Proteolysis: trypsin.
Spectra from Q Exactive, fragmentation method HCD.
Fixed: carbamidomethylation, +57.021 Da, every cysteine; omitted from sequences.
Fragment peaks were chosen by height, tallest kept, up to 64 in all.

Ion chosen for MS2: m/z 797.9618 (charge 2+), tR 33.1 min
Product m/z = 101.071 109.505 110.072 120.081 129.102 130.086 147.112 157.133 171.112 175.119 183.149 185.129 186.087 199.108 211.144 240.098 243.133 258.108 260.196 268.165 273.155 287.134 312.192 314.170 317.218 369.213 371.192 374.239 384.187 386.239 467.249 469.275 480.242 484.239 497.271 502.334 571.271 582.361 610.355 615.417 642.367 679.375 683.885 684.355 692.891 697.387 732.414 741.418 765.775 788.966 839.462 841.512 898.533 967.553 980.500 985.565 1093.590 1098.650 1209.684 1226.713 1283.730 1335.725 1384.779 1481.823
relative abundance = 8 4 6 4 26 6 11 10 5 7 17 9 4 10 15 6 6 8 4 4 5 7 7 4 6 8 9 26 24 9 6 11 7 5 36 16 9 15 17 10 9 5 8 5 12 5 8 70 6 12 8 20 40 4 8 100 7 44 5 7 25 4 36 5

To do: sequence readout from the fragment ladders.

Taking the precursor at m/z 797.9618 with its charge of 2+, we get a neutral mass of 1593.909 Da.

y fragments, read from the C-terminus, starting with one water and one proton (19.018):
y1 147.112: +128.094 = K
y2 260.196: +113.084 = L/I
y3 317.218: +57.022 = G
y4 374.239: +57.021 = G
y5 502.334: +128.095 = K
y6 615.417: +113.083 = L/I
y8 841.512: +226.095 = a gap that fits E + P (order open)
y9 898.533: +57.021 = G
y10 985.565: +87.032 = S
y11 1098.650: +113.085 = L/I
y12 1226.713: +128.063 = Q
y13 1283.730: +57.017 = G
y14 1384.779: +101.049 = T
y15 1481.823: +97.044 = P
Taking the last y ion from MH+ leaves 113.09 = L/I

b ladder, read from the N-terminal end, beginning with a proton (1.007):
b2 211.144: +210.137 = a gap that fits L/I + P (order open)
b3 312.192: +101.048 = T
b4 369.213: +57.021 = G
b5 497.271: +128.058 = Q
b6 610.355: +113.084 = L/I
b7 697.387: +87.032 = S
b(n) 980.500: +283.113 = a gap that fits P + W (order open)
b(n) 1093.590: +113.090 = L/I
b(n) 1335.725: +242.135 = a gap that fits E + L/I, or K + N (order open)
The gap from the last b ion to the whole peptide (MH+, less water) is 241.18, which corresponds to a gap that fits K + L/I (order open)

Together the steps give LPTGQLSG<gap 226.095>LKGGLK, with each open stretch written as its mass. Any L could be I.

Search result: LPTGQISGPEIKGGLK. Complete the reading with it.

- PE: calculated 226.095, observed 226.095
Peptide mass: 1593.909 Da (calculated).

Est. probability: 99%
Peaks accounted for:
Q immonium	101.071
y1-H2O	129.102
y1-NH3	130.086
y1	147.112
internal GL	171.112
a2	183.149
internal GQ	186.087
internal PT	199.108
b2	211.144
internal EI	243.133
y2	260.196
internal TGQ	287.134
b3	312.192
y3	317.218
b4	369.213
y4	374.239
internal PTGQ	384.187
a5	469.275
b5-NH3	480.242
b5	497.271
y5	502.334
a6	582.361
b6	610.355
y6	615.417
y13++	642.367
b7-H2O	679.375
y14-H2O++	683.885
y14++	692.891
b7	697.387
y15-H2O++	732.414
y15++	741.418
y8	841.512
y9	898.533
y10-H2O	967.553
b10	980.500
y10	985.565
b11	1093.590
y11	1098.650
y12-NH3	1209.684
y12	1226.713
y13	1283.730
b14	1335.725
y14	1384.779
y15	1481.823